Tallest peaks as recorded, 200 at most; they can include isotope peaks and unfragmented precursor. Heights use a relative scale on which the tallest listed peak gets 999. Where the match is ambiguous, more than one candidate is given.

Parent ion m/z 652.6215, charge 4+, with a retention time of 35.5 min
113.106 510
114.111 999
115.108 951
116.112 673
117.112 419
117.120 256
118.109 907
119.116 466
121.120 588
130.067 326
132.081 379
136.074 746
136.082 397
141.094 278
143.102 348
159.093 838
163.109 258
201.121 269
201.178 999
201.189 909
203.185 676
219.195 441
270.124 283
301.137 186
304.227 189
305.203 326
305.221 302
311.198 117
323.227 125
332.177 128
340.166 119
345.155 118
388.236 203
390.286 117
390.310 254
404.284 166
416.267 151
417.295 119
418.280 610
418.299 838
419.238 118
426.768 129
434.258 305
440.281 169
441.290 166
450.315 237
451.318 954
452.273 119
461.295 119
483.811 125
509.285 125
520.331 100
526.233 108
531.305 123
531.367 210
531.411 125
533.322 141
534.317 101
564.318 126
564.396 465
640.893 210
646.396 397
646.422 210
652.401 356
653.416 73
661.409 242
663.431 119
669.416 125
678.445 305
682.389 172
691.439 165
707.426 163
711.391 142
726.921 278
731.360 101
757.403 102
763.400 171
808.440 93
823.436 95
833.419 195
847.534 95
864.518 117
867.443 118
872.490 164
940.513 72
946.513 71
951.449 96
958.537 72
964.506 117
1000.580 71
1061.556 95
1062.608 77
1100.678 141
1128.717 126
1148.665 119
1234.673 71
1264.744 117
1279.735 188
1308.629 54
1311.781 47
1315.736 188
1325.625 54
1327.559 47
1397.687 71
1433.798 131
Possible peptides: {"[+304.2054]-LLDK[+304.2054]SDTAYQWNLK[+304.2054]": "99%"}
Mods: an iTRAQ 8-plex tag on the N-terminus, an iTRAQ 8-plex tag on K4 and an iTRAQ 8-plex tag on K14 | Chemical formula: C98[13C]21H191N28[15N]3O33 | Monoisotopic mass: 2606.4836 Da | Precursor error: -10.2 ppm | Matched intensity: 42% | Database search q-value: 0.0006 | Stretches of unproven order: L2-D3, K4-D6, T7-A8, Y9-Q10
Ions assigned: 113.106 = tag reporter | 114.111 = tag reporter | 115.108 = tag reporter | 116.112 = tag reporter | 117.112 = tag reporter | 117.120 = tag reporter | 118.109 = tag reporter | 119.116 = tag reporter | 121.120 = tag reporter | 136.074 = immonium Y | 159.093 = immonium W | 418.299 = b1 | 451.318 = y1 | 564.396 = y2 | 640.893 = b6++ | 646.396 = b3 | 661.409 = y3-NH3 | 678.445 = y3 | 726.921 = b8++ | 864.518 = y4 | 872.490 = b10++

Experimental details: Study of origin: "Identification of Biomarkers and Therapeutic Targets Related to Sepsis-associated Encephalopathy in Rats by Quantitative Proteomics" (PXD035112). In terms of species, the sample is from Rattus norvegicus. Conditions of this sample: strain: Sprague-Dawley; material: whole brain tissue; time: 24 h after surgery; mixed groups: cecal ligation and puncture sepsis and sham surgery. The peptides come from proteins digested with trypsin. The mass spectrometer used for acquisition was TripleTOF 5600.